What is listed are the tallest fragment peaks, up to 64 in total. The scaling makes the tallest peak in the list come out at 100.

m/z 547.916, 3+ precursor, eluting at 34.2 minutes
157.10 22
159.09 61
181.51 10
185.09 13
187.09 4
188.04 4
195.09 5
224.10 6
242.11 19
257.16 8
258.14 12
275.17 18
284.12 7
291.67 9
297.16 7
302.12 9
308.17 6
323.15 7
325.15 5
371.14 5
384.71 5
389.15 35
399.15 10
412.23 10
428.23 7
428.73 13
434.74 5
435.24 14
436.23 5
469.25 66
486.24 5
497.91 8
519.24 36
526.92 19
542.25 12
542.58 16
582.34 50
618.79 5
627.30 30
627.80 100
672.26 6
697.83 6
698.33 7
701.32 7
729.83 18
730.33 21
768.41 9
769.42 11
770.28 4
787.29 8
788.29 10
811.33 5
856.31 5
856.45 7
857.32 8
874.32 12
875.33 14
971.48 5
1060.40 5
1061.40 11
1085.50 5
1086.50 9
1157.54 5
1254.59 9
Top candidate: SPGM(ox)PADDSWLGHQK
Estimated confidence: 0.99
Modified residues: oxidation on M4 | Molecular formula: C70H104N20O24S | Share of listed intensity explained: 54% | Backbone bonds with an ion: 11 of 14 | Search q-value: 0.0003 | Taxon: Chlamydomonas reinhardtii | Measured neutral mass: 1640.726 Da | Order not shown by the fragments: S1-P2, P5-A6, Q14-K15
Identified fragments: 157.10 a2; 159.09 imm. W; 185.09 b2; 195.09 internal GH; 224.10 b3-H2O; 242.11 b3; 257.16 y2-H2O; 258.14 y2-NH3; 275.17 y2; 284.12 internal PAD; 291.67 y5^2; 302.12 internal PGM(ox); 308.17 internal LGH; 323.15 internal GHQ; 325.15 b4-CH4SO; 371.14 b4-H2O; 384.71 y6^2; 389.15 b4; 399.15 internal PADD; 412.23 y3; 428.23 y7^2; 436.23 internal LGHQ; 469.25 y4; 582.34 y5; 627.30 y11^2; 672.26 b7; 768.41 y6; 787.29 b8; 856.31 b9-H2O; 874.32 b9; 1060.40 b10; 1085.50 y9

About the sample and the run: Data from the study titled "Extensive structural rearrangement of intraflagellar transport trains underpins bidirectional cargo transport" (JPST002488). Species of origin: Chlamydomonas reinhardtii. Proteins were subjected to digestion with trypsin. MS used: Orbitrap Eclipse.